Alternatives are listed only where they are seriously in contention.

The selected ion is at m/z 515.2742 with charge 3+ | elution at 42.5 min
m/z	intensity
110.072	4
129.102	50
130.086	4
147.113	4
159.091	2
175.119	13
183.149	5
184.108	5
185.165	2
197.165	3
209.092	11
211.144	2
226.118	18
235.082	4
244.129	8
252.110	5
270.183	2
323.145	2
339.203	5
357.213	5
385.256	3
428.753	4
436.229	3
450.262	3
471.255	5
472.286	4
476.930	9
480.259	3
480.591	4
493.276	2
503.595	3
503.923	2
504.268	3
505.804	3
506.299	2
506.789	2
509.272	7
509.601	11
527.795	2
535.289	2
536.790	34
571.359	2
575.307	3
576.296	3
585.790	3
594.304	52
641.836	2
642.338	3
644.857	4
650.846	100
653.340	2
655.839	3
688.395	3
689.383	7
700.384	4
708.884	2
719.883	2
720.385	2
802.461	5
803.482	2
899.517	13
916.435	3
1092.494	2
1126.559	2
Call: DKLDSEREVSPLR
P(correct): 0.99
Modifications: none
Elemental formula: C64H110N20O24
Calculated mass: 1542.8002 Da
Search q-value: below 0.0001
Source protein: Cytidylate kinase (cmk, A0ABM5LY80)
Fragment annotation: 650.846 (y11++), 594.304 (y10++), 536.790 (y9++), 226.118 (b2-H2O+), 175.119 (y1+), 509.601 (prec-NH3+++), 476.930 (y12+++), 244.129 (b2+), 509.272 (prec-H2O+++), 357.213 (b3+), 183.149 (internal-PL-CO), 339.203 (b3-H2O+), 428.753 (y7++), 472.286 (y4+), 642.338 (y11-NH3++), 585.790 (y10-NH3++), 385.256 (y3+), 641.836 (y11-H2O++), 211.144 (internal-PL), 571.359 (y5+), 493.276 (y8++)

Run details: This sample is of Bacillus atrophaeus ATCC 9372 origin. Digestion: trypsin. Which instrument? Q Exactive HF.